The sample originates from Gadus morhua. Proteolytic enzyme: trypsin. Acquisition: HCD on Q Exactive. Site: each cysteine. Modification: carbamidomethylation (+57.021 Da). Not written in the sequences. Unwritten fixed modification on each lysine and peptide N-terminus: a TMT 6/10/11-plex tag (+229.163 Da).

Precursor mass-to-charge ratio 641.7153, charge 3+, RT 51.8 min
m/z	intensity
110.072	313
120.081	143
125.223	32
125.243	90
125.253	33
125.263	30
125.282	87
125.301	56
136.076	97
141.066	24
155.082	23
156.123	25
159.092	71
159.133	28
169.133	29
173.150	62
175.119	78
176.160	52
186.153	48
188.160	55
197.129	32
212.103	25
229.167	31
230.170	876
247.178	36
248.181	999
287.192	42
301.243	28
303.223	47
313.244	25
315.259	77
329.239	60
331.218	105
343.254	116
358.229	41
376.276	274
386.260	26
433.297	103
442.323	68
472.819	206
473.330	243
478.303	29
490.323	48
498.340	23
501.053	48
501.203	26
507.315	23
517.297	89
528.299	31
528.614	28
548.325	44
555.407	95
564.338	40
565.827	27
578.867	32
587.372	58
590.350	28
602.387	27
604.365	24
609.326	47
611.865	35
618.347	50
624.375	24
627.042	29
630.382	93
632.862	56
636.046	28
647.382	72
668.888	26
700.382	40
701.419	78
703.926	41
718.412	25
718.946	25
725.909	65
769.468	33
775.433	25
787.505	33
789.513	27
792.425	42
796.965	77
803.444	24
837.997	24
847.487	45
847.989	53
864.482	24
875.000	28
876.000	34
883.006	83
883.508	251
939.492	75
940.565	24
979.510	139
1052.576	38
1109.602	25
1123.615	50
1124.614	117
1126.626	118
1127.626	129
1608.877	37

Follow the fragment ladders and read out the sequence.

The precursor's neutral mass is 1922.124 Da, given m/z 641.7153 and charge 3+.

y-ion ladder, read starting at the C-terminus, from H2O plus a proton (19.018):
y1 376.276: +357.258 = K(+229.16)
y2 473.330: +97.054 = P
y3 587.372: +114.042 = N
Taking the last y ion from MH+ leaves 1335.76 = a gap, not read here

b ladder as read from the N-terminus, with a proton (1.007) as the base:
b1 331.218: +330.211 = T with the terminal +229.16
b2 517.297: +186.079 = W
b3 630.382: +113.085 = L/I
b4 701.419: +71.037 = A
b5 864.482: +163.063 = Y
b6 979.510: +115.028 = D

The complement of y 587.372 lies 357.26 from b 979.510: K(+229.16)

The assignment is TWLAYDKNPK, and calculation gives its mass as 1922.123 Da. The mass differences alone cannot distinguish L from I.

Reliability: high, 99%
Annotation:
y1	376.276
y2	473.330
y3	587.372
y4^2+	472.819
y6^2+	611.865
y7^2+	647.382
y8^2+	703.926
y9^2+	796.965
b1	331.218
b2	517.297
b3	630.382
b4	701.419
b5	864.482
b6	979.510
b7^2+	668.888
b8^2+	725.909
a1	303.223
a3	602.387
precursor-NH3^3+	636.046
Y immonium	136.076
W immonium	159.092
cleaved tag	230.170